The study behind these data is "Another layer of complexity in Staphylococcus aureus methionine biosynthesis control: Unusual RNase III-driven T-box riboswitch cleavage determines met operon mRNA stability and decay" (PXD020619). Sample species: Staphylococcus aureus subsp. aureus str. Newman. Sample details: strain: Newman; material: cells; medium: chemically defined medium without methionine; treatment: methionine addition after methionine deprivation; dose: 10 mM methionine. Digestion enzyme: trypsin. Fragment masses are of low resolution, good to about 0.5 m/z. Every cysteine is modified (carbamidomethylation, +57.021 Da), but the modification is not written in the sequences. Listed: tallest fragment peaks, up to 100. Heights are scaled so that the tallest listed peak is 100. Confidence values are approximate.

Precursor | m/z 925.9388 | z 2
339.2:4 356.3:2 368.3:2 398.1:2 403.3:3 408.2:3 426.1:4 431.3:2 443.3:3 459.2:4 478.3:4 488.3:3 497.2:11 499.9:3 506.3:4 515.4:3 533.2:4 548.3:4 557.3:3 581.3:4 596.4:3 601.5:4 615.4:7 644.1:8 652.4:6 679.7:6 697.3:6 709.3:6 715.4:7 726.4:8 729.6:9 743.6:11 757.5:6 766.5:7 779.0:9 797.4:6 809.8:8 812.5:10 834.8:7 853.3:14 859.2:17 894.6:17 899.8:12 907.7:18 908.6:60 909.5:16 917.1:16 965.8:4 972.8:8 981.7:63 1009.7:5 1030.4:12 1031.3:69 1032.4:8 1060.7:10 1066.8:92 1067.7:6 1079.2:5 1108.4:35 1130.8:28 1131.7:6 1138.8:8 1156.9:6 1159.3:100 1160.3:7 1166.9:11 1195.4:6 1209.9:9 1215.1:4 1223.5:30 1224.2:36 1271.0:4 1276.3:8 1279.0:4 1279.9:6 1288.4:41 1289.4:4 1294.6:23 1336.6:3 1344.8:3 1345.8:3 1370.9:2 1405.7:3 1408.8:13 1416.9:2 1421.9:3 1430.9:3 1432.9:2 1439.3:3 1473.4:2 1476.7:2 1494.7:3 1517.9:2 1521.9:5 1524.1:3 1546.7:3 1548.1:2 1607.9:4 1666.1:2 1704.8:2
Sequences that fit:
1) NTNLNWWDYEIGTPK, 90%
Modifications: none
Molecular formula: C85H119N21O26
Monoisotopic mass: 1849.8635 Da
Precursor mass error: -0.3 ppm
Bonds covered: 7 of 14
Protein: Hyaluronate lyase (hysA, A0A0H3KI65)
Taxon: Staphylococcus aureus
Measured neutral mass: 1849.863 Da
Peak annotations:
  515.4 y5
  1108.4 y9
  1294.6 y10
  1408.8 y11
  1521.9 y12
  443.3 b4
  557.3 b5
  743.6 b6
  1336.6 b10
  1607.9 b13
  1704.8 b14
  726.4 b6-NH3
  715.4 a6
  917.1 precursor-H2O++